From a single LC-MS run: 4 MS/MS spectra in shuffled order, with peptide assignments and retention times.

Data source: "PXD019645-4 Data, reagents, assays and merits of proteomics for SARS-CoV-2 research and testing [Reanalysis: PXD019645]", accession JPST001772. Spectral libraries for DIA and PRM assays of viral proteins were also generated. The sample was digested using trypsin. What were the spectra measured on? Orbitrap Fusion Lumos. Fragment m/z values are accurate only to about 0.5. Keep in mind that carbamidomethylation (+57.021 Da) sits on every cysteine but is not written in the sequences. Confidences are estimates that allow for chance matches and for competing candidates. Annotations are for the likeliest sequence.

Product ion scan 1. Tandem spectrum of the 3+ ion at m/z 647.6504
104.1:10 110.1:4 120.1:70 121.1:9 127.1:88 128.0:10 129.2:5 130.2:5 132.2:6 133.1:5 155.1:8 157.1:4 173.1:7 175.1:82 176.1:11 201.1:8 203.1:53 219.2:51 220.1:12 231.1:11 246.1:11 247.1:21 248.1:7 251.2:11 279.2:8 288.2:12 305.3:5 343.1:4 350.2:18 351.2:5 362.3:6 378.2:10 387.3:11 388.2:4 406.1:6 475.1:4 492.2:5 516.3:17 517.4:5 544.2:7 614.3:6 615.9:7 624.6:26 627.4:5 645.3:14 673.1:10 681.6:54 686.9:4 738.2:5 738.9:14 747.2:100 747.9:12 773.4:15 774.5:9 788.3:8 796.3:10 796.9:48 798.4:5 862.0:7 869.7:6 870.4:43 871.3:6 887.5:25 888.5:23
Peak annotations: y1 +R = 175.1, y2 +L = 288.2, y3 +V = 387.3, y4 +E = 516.3, y5 +E = 645.3, y6 +K = 773.4, y7 +N = 887.5, y9++ +SI = 544.2, y10++ +C = 624.6, y11++ +N = 681.6, y12++ +M = 747.2, y13++ +V = 796.3, y14++ +F = 870.4, b2 +AM = 203.1, b3 +F = 350.2, y1-H2O = 157.1, y5-H2O = 627.4, imm. M = 104.1, imm. F = 120.1, b3 isotope = 351.2, y4 isotope = 517.4, y6 isotope = 774.5
Best hit: AMFVMNCSINKEEVLR (prob. 99%)
RT: 10.4 min

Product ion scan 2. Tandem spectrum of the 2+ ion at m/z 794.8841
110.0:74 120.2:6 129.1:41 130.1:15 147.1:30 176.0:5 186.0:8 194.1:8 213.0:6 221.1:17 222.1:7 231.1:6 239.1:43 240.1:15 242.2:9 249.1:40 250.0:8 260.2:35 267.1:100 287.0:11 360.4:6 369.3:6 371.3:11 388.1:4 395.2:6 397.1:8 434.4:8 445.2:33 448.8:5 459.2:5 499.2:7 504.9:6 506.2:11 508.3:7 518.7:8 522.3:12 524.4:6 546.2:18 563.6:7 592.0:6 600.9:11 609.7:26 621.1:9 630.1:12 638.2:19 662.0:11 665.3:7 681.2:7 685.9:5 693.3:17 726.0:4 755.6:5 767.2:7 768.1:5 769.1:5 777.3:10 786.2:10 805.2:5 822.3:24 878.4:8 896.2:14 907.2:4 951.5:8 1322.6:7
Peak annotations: y1 +K = 147.1, y2 +L = 260.2, y3 +Q = 388.1, y4 +G = 445.2, y5 +T = 546.2, y6 +F = 693.3, y7 +E = 822.3, y8 +E = 951.5, y11 +KEN = 1322.6, y11++ = 662.0, b2 +HE = 267.1, b3 +K = 395.2, b5 +EN = 638.2, b6 +E = 767.2, b7 +E = 896.2, b8++ +F = 522.3, b11++ +TGQ = 665.3, y1-H2O = 129.1, y2-H2O = 242.2, y3-NH3 = 371.3, b2-H2O = 249.1, b4-H2O = 506.2, b5-NH3 = 621.1, b7-H2O = 878.4, a2 = 239.1
Best hit: HEKENEEFTGQLK (prob. 99%)
RT: 4.6 min

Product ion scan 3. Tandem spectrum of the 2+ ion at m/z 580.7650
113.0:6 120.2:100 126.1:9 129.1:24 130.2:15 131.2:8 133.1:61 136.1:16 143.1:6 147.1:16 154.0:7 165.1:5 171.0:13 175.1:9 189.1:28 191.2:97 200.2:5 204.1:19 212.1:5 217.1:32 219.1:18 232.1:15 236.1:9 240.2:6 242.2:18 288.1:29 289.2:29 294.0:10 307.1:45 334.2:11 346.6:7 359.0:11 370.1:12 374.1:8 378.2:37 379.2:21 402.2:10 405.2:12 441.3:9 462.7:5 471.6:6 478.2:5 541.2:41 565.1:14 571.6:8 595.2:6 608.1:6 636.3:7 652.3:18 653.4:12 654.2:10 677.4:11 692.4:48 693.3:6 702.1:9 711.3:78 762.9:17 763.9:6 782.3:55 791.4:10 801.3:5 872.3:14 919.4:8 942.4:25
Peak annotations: y1 +K = 147.1, y2 +C = 307.1, y3 +A = 378.2, y4 +Y = 541.2, y6 +GL = 711.3, y7 +A = 782.3, y8 +C = 942.4, b2 +AF = 219.1, b3 +C = 379.2, y1-H2O = 129.1, y5-H2O = 636.3, a2 = 191.2, precursor-H2O++ = 571.6, imm. F = 120.2, imm. Y = 136.1
Best hit: AFCAGLYACK (prob. 99%)
RT: 8.1 min

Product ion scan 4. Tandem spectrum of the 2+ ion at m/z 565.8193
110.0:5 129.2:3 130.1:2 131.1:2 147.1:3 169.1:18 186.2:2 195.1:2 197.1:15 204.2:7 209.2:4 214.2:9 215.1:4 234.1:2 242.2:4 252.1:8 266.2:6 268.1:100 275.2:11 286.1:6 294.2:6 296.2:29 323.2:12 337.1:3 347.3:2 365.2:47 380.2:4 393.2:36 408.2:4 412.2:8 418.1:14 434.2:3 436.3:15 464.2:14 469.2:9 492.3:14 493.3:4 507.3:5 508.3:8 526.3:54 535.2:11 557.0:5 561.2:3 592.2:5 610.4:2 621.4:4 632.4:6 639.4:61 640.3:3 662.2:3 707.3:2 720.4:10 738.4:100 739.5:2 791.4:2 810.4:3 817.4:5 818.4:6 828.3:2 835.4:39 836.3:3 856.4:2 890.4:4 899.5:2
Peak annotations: y1 +K = 147.1, y3 +FV = 393.2, y4 +N = 507.3, y5 +N = 621.4, b2 +KI = 242.2, b7 = 738.4, y1-H2O = 129.2, b5-H2O = 492.3, b7-H2O = 720.4, a2 = 214.2, precursor-H2O++ = 557.0, b7 isotope = 739.5
Best hit: KIPGNNNFVK (prob. 90%)
RT: 6.7 min